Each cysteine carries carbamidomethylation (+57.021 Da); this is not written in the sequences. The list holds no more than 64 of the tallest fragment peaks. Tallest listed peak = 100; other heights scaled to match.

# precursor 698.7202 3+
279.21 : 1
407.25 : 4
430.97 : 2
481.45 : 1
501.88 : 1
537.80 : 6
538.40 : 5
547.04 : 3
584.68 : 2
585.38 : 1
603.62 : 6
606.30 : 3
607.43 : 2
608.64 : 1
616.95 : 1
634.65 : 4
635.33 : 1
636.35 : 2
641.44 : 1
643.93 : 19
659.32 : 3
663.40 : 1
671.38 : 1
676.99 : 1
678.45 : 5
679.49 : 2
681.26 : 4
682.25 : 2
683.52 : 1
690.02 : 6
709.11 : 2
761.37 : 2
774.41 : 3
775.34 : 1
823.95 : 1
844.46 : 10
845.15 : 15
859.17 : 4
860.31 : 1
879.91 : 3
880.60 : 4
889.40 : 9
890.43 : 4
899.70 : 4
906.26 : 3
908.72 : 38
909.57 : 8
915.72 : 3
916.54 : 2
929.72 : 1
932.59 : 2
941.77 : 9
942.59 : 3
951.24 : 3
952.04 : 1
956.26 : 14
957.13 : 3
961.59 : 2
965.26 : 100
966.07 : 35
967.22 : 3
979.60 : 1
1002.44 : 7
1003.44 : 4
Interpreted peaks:
| m/z | ion |
|---|---|
| 407.25 | y4 |
| 659.32 | y6 |
| 774.41 | y7 |
| 889.40 | y8 |
| 1002.44 | y9 |
| 906.26 | y17++ |
| 941.77 | y18++ |
| 678.45 | b7 |
| 547.04 | b11++ |
| 603.62 | b12++ |
| 844.46 | b16++ |
| 879.91 | b17++ |
| 908.72 | b18++ |
| 965.26 | b19++ |
| 956.26 | b19-H2O++ |
| 679.49 | b7 isotope |
| 775.34 | y7 isotope |
| 890.43 | y8 isotope |
| 1003.44 | y9 isotope |
Candidate: LVAPLLATVTILDDDHAGIF 0.99
PTMs: none; Intensity explained: 57%; Backbone bonds with an ion: 11 of 19; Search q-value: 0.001; Residues whose order the peaks leave open: L1-V2, P4-A7, T8-I11, D15-H16

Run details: In terms of species, the sample is from Mus musculus. Proteins were subjected to digestion with trypsin. Data were collected with CID fragmentation on Orbitrap Fusion Lumos. Expect fragment mass errors of up to 0.5 m/z.